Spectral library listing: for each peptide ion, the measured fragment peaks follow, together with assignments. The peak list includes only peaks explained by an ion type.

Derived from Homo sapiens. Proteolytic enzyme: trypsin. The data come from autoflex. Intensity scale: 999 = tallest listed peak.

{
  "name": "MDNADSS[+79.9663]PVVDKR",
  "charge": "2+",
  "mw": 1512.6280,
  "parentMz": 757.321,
  "MZ": [303.21,361.12,418.24,432.15,517.32,547.18,585.30,634.21,634.28,691.80,703.23,708.33,708.83,713.43,748.32,748.80,782.45,862.42,869.48,880.43,967.46,1082.49,1096.40],
  "ab": [329,108,115,51,135,122,118,64,287,115,51,909,999,449,114,350,48,47,107,51,196,152,73],
  "assignment": ["y2","b3","y3","b4","y4","b5","y11-H3PO4 2+","b6","y11 2+","y12 2+","b7-H3PO4","precursor-H3PO4 2+","precursor-H3PO4 2+ iso1","y6","precursor-H2O 2+","precursor-NH3 2+","y7-H3PO4","y7-H2O","y8-H3PO4","y7","y8","y9","b10"]
}
Estimated confidence: 0.99

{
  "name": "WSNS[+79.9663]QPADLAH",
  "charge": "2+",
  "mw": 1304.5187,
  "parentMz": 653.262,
  "MZ": [227.11,274.11,340.19,370.14,455.22,457.18,468.24,511.24,538.13,555.15,585.24,623.31,644.26,644.75,645.25,683.22,751.37,820.40,918.36,934.43,1032.41,1119.45],
  "ab": [79,40,73,59,51,65,72,45,53,72,297,999,82,153,161,87,58,75,91,131,119,84],
  "assignment": ["y2","b2","y3","b3-H2O","y4","b4-H3PO4","internal-PADLA","y10-H3PO4 2+","b4-NH3","b4","b5-H3PO4","y6","precursor-H2O 2+","precursor-NH3 2+","precursor-NH3 2+ iso1","b5","y7","y8-H3PO4","y8","y9-H3PO4","y9","y10"]
}
Estimated confidence: 0.99